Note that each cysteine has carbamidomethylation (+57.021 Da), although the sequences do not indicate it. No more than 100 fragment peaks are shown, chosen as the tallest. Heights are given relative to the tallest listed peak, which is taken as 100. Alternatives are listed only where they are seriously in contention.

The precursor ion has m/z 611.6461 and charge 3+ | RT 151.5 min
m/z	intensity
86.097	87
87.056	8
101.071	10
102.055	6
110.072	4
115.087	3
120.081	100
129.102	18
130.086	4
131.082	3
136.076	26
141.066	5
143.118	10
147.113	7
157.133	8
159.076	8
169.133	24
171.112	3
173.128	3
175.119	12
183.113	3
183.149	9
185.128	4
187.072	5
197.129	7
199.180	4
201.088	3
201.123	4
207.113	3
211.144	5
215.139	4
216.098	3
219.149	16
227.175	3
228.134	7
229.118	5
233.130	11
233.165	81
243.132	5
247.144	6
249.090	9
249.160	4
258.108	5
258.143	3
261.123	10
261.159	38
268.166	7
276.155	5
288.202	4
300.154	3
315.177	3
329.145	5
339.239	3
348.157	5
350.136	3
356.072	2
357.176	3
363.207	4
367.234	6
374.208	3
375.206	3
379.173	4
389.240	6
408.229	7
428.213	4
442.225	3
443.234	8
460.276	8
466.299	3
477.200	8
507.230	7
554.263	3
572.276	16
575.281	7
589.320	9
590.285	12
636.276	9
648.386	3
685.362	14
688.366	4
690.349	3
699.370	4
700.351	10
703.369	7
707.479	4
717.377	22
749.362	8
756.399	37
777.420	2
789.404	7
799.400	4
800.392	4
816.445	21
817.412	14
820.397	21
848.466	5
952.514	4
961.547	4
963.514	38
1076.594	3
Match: M[Oxidation]TVELINPVAIEQGM[Oxidation]R
Chance of being right: 99%
Modified residues: oxidation on M1 and oxidation on M15
Elemental formula: C77H133N21O26S2
Explained intensity: 32%
Cleavages seen: 12 of 15
Order not fixed by the main ion series: M1-T2, P8-V9, G14-M15
Peak identities: 86.097 imm L/I, 87.056 imm N, 101.071 imm Q, 102.055 imm E, 175.119 y1, 249.090 b2, 268.166 PVA internal, 315.177 y3-CH4SO, 348.157 b3, 379.173 y3, 428.213 IEQG internal, 443.234 y4-CH4SO, 477.200 b4, 507.230 y4, 572.276 b5-H2O, 590.285 b5, 636.276 y5, 685.362 b6-H2O, 703.369 b6, 749.362 y6, 756.399 y7-CH4SO, 799.400 b7-H2O, 800.392 b7-NH3, 817.412 b7, 820.397 y7, 952.514 y9-CH4SO
Probable second peptide in the scan: FLFVQEAIEK [z=2] - 147.113 y1, 261.159 b2, 276.155 y2, 389.240 y3, 408.229 b3, 460.276 y4, 589.320 y5, 717.377 y6, 816.445 y7, 963.514 y8, 1076.594 y9

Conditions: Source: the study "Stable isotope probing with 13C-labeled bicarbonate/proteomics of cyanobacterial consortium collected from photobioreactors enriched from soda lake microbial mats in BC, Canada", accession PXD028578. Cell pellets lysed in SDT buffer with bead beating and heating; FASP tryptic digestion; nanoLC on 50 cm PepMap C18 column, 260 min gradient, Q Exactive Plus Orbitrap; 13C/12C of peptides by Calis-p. Recorded for this sample: organism: cyanobacterial consortium (Candidatus Phormidium alkaliphilum with heterotrophic bacteria); material: cell pellet; treatment: 13C-bicarbonate (2% 13C); setting: stirred photobioreactor, 16:8 h light:dark. Protease: trypsin. Fragmentation by HCD.